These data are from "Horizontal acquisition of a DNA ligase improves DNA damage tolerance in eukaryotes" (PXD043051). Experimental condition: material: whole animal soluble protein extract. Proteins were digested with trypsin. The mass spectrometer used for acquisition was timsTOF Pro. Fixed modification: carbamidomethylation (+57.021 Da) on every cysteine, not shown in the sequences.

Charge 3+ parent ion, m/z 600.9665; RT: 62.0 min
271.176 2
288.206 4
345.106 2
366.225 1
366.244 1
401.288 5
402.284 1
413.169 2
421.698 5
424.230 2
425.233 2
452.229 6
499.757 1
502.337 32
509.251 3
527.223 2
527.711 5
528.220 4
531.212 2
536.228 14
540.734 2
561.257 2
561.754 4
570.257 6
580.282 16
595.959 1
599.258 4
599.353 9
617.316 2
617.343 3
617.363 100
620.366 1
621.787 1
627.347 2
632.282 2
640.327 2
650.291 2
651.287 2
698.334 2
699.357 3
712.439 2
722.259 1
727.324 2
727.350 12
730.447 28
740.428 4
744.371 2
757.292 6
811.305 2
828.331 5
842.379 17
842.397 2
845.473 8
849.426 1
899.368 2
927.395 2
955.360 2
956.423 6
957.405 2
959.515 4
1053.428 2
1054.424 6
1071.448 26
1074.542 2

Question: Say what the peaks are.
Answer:
288.206 y2
401.288 y3
502.337 y4
617.363 y5
730.447 y6
845.473 y7
959.515 y8
1074.542 y9
452.229 b5
509.251 b6
580.282 b7
727.350 b8
842.379 b9
421.698 b9++
956.423 b10
1071.448 b11
536.228 b11++
650.291 b13++
271.176 y2-NH3
599.353 y5-H2O
712.439 y6-H2O
1053.428 b11-H2O
1054.424 b11-NH3
527.223 b11-H2O++
527.711 b11-NH3++
424.230 a5
699.357 a8
345.106 int(DND)

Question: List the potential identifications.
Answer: SGVAHGAFDNDIDTLLR
ID confidence: secure, 99%
Alternative assignments: -